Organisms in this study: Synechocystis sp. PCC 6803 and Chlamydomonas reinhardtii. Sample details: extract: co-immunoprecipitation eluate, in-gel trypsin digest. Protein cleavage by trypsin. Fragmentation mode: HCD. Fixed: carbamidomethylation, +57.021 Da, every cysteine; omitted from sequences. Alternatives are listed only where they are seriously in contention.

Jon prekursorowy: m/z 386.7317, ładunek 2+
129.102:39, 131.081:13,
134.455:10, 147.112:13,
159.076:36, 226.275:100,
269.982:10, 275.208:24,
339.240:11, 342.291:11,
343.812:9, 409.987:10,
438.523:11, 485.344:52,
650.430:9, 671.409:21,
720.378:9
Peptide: TGEPIKK
ID confidence: 98%
Close rivals: none
Formula: C34H61N9O11; Precursor mass error: -0.3 ppm; Explained intensity: 54%; Bonds covered: 5 of 6; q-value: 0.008; Observed mass: 771.449 Da
Ion assignments: y1 (147.112) | y2 (275.208) | y4 (485.344) | y6 (671.409) | b2 (159.076) | y1-H2O (129.102) | a2 (131.081) | int(PIK) (339.240)